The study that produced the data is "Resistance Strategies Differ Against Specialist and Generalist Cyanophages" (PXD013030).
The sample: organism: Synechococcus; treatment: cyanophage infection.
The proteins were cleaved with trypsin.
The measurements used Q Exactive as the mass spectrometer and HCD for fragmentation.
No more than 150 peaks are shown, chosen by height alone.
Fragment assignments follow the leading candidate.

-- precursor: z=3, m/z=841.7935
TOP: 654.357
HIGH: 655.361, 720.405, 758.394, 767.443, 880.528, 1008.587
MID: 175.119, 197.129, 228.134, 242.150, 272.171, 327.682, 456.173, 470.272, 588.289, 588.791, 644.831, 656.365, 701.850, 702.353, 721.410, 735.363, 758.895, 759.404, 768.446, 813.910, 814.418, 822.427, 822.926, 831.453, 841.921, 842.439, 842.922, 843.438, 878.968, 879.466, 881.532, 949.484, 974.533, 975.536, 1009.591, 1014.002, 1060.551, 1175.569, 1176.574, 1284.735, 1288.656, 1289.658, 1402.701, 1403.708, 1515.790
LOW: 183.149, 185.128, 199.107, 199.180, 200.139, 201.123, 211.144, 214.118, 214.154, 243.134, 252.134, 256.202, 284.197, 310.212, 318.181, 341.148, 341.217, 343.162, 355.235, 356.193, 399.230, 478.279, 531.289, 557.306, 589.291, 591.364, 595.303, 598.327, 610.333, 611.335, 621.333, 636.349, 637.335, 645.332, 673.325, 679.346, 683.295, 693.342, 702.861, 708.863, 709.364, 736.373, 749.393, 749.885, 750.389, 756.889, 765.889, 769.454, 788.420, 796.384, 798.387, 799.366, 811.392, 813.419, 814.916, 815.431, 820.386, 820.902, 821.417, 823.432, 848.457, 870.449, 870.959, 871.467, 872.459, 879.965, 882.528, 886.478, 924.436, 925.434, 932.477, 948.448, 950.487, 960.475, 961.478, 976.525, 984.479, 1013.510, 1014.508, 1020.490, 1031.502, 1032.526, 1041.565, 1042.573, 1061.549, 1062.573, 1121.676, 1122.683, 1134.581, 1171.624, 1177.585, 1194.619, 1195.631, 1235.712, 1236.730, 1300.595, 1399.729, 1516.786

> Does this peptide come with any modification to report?
No.

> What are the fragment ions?
175.119 y1; 183.149 internal IP-CO; 199.107 internal PT; 200.139 a2; 211.144 internal IP; 214.154 internal QL-CO; 228.134 b2; 242.150 internal QL; 243.134 internal LE; 272.171 y2; 327.682 y6++; 341.148 internal PDQ; 341.217 b3; 343.162 internal DLN; 355.235 internal LQL; 356.193 y3-NH3; 456.173 internal PDQD; 470.272 y4; 478.279 b4; 557.306 y5; 588.289 b10++; 588.791 b10++ 13C; 589.291 b10++ 13C2; 591.364 b5; 636.349 y6-H2O; 637.335 y6-NH3; 644.831 b11++; 645.332 b11++ 13C; 654.357 y6; 655.361 y6 13C; 656.365 y6 13C2; 693.342 b12-NH3++; 701.850 b12++; 702.353 b12++ 13C; 702.861 b12++ 13C2; 720.405 b6; 721.410 b6 13C; 749.393 b13-H2O++; 749.885 b13-NH3++; 750.389 b13-NH3++ 13C; 758.394 b13++; 758.895 b13++ 13C; 767.443 y7; 768.446 y7 13C; 769.454 y7 13C2; 813.419 b14-H2O++; 813.910 b14-NH3++; 814.418 b14-NH3++ 13C; 814.916 b14-NH3++ 13C2; 822.427 b14++; 822.926 b14++ 13C; 823.432 b14++ 13C2; 870.449 b15-NH3++; 870.959 b15-NH3++ 13C; 871.467 b15-NH3++ 13C2; 878.968 b15++; 879.466 b15++ 13C; 879.965 b15++ 13C2; 880.528 y8; 881.532 y8 13C; 932.477 b8; 1008.587 y9; 1009.591 y9 13C; 1060.551 b9; 1061.549 b9 13C; 1121.676 y10; 1122.683 y10 13C; 1175.569 b10; 1176.574 b10 13C; 1177.585 b10 13C2; 1235.712 y11; 1288.656 b11; 1289.658 b11 13C; 1402.701 b12; 1403.708 b12 13C; 1515.790 b13; 1516.786 b13 13C

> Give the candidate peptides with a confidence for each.
VQLHLEPDQDLNLQLIPSPTPR
Probability: 99%
Competing matches: none

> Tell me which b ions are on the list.
b2, b3, b4, b5, b6, b8, b9, b10, b11, b12, b13, b14 and b15.